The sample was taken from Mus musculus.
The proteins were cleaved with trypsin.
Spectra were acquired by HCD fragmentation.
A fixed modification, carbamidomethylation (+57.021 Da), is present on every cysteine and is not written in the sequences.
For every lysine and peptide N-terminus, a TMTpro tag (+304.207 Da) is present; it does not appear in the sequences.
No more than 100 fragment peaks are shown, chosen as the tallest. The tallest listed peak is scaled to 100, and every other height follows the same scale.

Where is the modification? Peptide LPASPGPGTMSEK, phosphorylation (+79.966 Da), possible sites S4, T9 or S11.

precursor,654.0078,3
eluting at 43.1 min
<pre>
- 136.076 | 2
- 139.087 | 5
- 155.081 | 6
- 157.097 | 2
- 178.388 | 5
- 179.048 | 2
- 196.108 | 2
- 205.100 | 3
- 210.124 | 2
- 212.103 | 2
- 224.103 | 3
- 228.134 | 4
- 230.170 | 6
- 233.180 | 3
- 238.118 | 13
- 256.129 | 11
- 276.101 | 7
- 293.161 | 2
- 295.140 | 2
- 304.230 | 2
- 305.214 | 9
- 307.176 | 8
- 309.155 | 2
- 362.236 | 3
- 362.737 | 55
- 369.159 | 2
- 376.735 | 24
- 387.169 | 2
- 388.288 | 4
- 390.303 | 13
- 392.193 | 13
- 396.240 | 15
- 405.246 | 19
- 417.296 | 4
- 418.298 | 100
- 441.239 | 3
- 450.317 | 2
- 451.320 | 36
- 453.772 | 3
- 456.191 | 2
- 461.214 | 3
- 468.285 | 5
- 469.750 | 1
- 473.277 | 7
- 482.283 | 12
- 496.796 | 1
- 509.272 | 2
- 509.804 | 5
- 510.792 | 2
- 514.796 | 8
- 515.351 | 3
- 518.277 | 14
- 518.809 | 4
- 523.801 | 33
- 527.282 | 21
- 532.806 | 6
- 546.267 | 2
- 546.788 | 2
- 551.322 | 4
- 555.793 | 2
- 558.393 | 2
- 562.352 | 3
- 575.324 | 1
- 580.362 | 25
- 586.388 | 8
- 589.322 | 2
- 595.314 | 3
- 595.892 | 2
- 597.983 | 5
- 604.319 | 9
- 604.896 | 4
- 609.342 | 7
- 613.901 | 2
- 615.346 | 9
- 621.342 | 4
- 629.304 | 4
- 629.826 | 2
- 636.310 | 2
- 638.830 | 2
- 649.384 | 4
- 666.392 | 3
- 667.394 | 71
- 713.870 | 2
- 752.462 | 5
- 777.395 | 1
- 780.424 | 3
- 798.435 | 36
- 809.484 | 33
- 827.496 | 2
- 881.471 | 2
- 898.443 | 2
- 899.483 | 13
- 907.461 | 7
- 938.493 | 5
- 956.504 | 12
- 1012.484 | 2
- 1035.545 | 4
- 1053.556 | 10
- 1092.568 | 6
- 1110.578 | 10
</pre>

The site is S4, and the peptide is written LPAS[Phospho]PGPGTMSEK. Supporting ion data: y7++ at 527.282, y5 at 899.483 and y6 at 956.504. Fit: S4, not T9. The signal assigned to y7++ at 527.282, y3 at 667.394 and y4 at 798.435 is compatible with S4 and not with S11.

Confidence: confident
Fragment annotation: 418.298 is b1; 667.394 is y3; 798.435 is y4; 451.320 is y1; 809.484 is b6-H3PO4; 580.362 is y2; 527.282 is y7++; 518.277 is y7-H2O++; 390.303 is a1; 238.118 is int PGT-H2O; 899.483 is y5; 956.504 is y6; 256.129 is int PGT; 1053.556 is y7; 1110.578 is y8; 305.214 is tag ion; 604.319 is y9++; 586.388 is b3; 907.461 is b6; 155.081 is int PG; 1092.568 is y8-H2O; 938.493 is y6-H2O; 752.462 is b5-H3PO4; 1035.545 is y7-H2O; 649.384 is y3-H2O; 562.352 is y2-H2O; 441.239 is y5-H2O++; 515.351 is b2; 595.314 is y9-H2O++; 780.424 is y4-H2O; 638.830 is y10-H3PO4++; 387.169 is int PGTM; 555.793 is y8++; 212.103 is int GPG; 546.788 is y8-H2O++; 558.393 is a3; 881.471 is y5-H2O; 309.155 is int PGPG; 469.750 is y6-H2O++